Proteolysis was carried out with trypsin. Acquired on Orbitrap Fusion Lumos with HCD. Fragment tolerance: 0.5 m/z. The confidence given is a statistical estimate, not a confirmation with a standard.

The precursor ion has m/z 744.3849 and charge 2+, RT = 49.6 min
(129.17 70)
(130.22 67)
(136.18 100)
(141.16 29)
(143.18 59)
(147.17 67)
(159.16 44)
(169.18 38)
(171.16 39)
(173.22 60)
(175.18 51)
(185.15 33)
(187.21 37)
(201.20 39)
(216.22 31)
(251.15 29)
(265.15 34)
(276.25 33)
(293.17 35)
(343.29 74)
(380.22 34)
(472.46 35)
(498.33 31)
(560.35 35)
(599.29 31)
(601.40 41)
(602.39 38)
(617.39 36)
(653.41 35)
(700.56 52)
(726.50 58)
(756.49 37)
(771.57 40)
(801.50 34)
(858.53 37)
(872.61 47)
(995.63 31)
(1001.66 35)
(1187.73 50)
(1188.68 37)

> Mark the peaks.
{"y1 +K": 147.17, "y3 +PV": 343.29, "y4 +E": 472.46, "y7 +LSW": 858.53, "y8 +H": 995.63, "y8 2+": 498.33, "b2 +YE": 293.17, "b3 +S": 380.22, "y1-H2O": 129.17, "a2": 265.15, "imm. W": 159.16}

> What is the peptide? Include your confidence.
YESIHLSWEPVK
Confidence: firm

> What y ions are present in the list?
y1, y3, y4, y7 and y8.

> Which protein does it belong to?
Uncharacterized protein (Tb10.26.0630, Q389K6), residues 411 to 422.

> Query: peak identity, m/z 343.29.
The annotation at m/z 343.29 is y3, which stands for the last 3 residues (PVK), charge 1+.